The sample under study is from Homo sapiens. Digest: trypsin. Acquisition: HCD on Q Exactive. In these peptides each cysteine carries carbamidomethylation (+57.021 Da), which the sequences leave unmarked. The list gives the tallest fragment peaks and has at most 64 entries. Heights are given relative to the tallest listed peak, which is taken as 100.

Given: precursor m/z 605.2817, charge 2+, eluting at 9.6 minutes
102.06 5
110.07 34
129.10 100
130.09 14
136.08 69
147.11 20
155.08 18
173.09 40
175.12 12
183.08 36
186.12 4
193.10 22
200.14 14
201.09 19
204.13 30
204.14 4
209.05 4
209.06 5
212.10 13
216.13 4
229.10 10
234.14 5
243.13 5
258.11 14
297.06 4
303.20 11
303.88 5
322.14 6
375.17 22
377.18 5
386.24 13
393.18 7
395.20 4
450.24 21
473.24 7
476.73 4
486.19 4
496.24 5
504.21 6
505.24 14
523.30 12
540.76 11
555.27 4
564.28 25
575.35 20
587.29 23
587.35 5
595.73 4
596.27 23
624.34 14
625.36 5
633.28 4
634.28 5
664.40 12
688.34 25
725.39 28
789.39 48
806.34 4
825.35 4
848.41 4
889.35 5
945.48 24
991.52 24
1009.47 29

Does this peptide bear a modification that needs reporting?
Yes. Mods: oxidation on M8.

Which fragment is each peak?
a1	102.06
immonium H	110.07
y1-H2O	129.10
y1-NH3	130.09
immonium Y	136.08
y1	147.11
a2	173.09
b2-H2O	183.08
y2-H2O	186.12
b2	201.09
y2	204.13
b3	258.11
y3	303.20
internal-GYT	322.14
y4-CH4SO	386.24
internal-AGYT	393.18
y7²⁺	395.20
y4	450.24
y9-CH4SO²⁺	473.24
y8²⁺	476.73
y9-H2O²⁺	496.24
b5-H2O	504.21
y9²⁺	505.24
y5-CH4SO	523.30
y10²⁺	540.76
y5	587.29
prec-H2O²⁺	596.27
y6-CH4SO	624.34
y6	688.34
y7-CH4SO	725.39
y7	789.39
b8-H2O	889.35
y9-CH4SO	945.48
y9	1009.47

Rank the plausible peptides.
EAGYTTHM[Oxidation]VGK, 99%

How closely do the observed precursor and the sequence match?
Calculation gives m/z 605.2821, hence an error of -0.6 ppm.

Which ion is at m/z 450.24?
m/z 450.24 is identified as y4, representing the last 4 residues (MVGK), charge 1+.

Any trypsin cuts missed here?
There are none.

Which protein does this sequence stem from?
Arylsulfatase B (ARSB, P15848), residues 135 to 145.